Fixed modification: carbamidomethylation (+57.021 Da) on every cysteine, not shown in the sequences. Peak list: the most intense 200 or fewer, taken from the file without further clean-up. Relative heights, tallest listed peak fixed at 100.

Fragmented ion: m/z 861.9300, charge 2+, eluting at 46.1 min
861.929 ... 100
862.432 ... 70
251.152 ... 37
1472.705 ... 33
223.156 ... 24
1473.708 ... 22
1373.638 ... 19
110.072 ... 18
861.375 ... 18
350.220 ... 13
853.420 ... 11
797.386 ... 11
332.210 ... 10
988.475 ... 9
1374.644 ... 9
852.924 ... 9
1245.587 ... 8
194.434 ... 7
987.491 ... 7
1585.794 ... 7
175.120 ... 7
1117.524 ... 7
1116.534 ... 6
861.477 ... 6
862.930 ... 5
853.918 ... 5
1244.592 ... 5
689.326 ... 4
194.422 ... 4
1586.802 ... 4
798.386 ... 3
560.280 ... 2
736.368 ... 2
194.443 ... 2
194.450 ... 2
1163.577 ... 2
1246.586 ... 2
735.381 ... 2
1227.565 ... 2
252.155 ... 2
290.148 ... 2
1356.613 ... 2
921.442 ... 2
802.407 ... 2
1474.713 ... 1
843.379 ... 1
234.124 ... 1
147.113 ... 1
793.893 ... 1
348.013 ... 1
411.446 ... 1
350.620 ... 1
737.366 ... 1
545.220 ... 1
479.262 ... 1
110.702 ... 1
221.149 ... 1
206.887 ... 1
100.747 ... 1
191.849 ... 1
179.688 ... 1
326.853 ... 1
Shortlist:
1. HLVQ[Deamidated]QEGQLEQQER [95%]
Molecular formula: C71H115N23O27 | Intensity explained: 82% | From protein: Involucrin (IVL, P07476) | Location: 405-418 | Species: Homo sapiens | Precursor neutral mass: 1721.845 Da | Order not fixed by the main ion series: G7-Q8, Q11-E13
What each peak is: 110.07 = imm. H, 175.12 = y1, 223.16 = a2, 251.15 = b2, 252.16 = b2 M+1, 332.21 = b3-18, 350.22 = b3, 479.26 = b4, 560.28 = y4, 689.33 = y5, 736.37 = b6, 737.37 = b6 M+1, 802.41 = y6, 852.92 = parent-18^2, 853.42 = parent-17^2, 853.92 = parent-17^2 M+1, 861.93 = parent^2, 862.43 = parent^2 M+1, 862.93 = parent^2 M+2, 921.44 = b8, 987.49 = y8, 1116.53 = y9, 1163.58 = b10, 1227.57 = y10-17, 1244.59 = y10, 1356.61 = y11-17, 1373.64 = y11, 1374.64 = y11 M+1, 1472.71 = y12, 1473.71 = y12 M+1, 1474.71 = y12 M+2, 1585.79 = y13, 1586.80 = y13 M+1

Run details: Biological source: Homo sapiens. Recorded for this sample: material: saliva; clinical group: healthy; fraction: 5. Peptides were generated by digestion with trypsin. Method used for fragmentation: HCD.